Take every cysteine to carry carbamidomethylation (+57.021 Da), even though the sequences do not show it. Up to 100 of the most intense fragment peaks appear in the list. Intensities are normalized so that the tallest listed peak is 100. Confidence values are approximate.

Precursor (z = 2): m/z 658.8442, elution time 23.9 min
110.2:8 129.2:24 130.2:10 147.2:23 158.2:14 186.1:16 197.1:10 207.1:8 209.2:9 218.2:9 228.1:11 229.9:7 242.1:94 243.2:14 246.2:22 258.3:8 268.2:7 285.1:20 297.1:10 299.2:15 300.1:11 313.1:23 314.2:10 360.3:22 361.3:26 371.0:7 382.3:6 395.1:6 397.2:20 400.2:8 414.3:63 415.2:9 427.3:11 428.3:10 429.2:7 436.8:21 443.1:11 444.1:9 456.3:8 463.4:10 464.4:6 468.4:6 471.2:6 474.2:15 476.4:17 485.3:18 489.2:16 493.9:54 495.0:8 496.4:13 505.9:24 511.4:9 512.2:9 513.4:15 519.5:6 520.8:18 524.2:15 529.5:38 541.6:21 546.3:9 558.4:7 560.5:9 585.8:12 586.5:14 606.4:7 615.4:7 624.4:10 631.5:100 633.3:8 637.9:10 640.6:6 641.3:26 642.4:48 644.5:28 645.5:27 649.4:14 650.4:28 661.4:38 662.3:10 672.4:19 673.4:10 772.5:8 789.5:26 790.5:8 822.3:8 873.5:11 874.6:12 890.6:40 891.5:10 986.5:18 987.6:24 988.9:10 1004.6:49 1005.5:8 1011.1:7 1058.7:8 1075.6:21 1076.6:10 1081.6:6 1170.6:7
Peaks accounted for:
| m/z | ion |
|---|---|
| 242.1 | b3 |
| 493.9 | y10-H2O^2 |
| 1004.6 | y10 |
| 890.6 | y9 |
| 529.5 | y11-H2O^2 |
| 661.4 | y7 |
| 789.5 | y8 |
| 129.2 | b2 or y1-H2O |
| 147.2 | y1 |
| 313.1 | b4 |
| 360.3 | y4 |
| 1075.6 | y11 |
| 986.5 | y10-H2O |
| 489.2 | y5 |
| 427.3 | b5 |
| 873.5 | y9-NH3 |
| 891.5 | y9 iso1 |
| 662.3 | y7 iso1 |
| 1076.6 | y11 iso1 |
| 560.5 | y6 |
| 511.4 | b6-NH3 |
| 218.2 | y2 |
| 772.5 | y8-NH3 |
| 790.5 | y8 iso1 |
| 1005.5 | y10 iso1 |
| 1170.6 | b13 |
| 1081.6 | b12-H2O |
Leading candidate: GALANTQTAEAAAK
Assignment confidence: very strong, 99%
Modifications: none | Precursor mass error: +0.5 ppm | Matched intensity: 36% | Bond coverage: 10 of 13 | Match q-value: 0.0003 | Measured neutral mass: 1315.674 Da

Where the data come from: The sample was obtained from Methylorubrum extorquens PA1. Recorded for this sample: strain: PA1; material: bacterial cells. The proteins underwent trypsin digestion. Peptides were fragmented with HCD and the spectra were recorded on Orbitrap Fusion. The fragment scans are low resolution (about ±0.5 m/z).